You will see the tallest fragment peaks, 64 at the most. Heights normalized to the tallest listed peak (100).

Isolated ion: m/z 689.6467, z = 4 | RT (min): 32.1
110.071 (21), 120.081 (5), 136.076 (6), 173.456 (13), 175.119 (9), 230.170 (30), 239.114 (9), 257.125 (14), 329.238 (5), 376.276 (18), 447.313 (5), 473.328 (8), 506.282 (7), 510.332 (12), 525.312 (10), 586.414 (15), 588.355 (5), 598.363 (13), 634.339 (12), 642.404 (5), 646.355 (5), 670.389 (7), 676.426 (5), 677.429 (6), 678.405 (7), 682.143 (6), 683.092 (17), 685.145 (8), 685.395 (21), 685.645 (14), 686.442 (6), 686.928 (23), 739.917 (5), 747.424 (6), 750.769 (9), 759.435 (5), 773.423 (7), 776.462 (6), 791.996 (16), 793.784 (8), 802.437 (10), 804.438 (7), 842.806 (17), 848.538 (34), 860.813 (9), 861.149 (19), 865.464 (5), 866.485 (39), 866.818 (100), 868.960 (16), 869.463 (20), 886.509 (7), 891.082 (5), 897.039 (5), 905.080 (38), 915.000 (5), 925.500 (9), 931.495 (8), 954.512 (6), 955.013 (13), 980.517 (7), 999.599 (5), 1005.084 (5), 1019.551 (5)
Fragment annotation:
m/z 175.119: y1 +R
m/z 510.332: y6(2+)
m/z 897.039: y11(2+)
m/z 598.363: y11(3+)
m/z 1005.084: y13(2+) +SE
m/z 670.389: y13(3+)
m/z 750.769: y15(3+) +QL
m/z 793.784: y16(3+) +E
m/z 506.282: b2 +[TMT6plex]-FE
m/z 634.339: b3 +Q
m/z 747.424: b4 +L
m/z 739.917: b9(2+)
m/z 804.438: b10(2+) +E
m/z 868.960: b11(2+) +E
m/z 925.500: b12(2+) +L
m/z 861.149: b16(3+)
m/z 776.462: y4-NH3
m/z 685.145: precursor-H2O(4+)
m/z 685.395: precursor-NH3(4+)
m/z 120.081: imm F
m/z 230.170: cleaved tag
m/z 685.645: precursor-NH3(4+) M+1
m/z 869.463: b11(2+) M+1
Leading candidate: [TMT6plex]-FEQLSESAK[TMT6plex]EELINFK[TMT6plex]R
Estimated confidence: 0.99
PTMs: a TMT 6/10/11-plex tag on the N-terminus, a TMT 6/10/11-plex tag on K9 and a TMT 6/10/11-plex tag on K16
Elemental formula: C116[13C]12H206N27[15N]3O36
Calculated mass: 2754.5525 Da
Matched intensity: 32%
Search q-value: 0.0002
Protein: Sorting nexin-5 (SNX5, Q9Y5X3)
Measured neutral mass: 2754.558 Da
Order not fixed by the main ion series: S5-E6, S7-K9, I13-K16

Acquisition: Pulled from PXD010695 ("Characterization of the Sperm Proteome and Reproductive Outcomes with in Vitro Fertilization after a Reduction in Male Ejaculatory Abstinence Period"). Organism: Homo sapiens. Experimental condition: material: sperm from semen; clinical group: normal. The proteins had been digested by trypsin. Data were collected with HCD fragmentation on Orbitrap Fusion.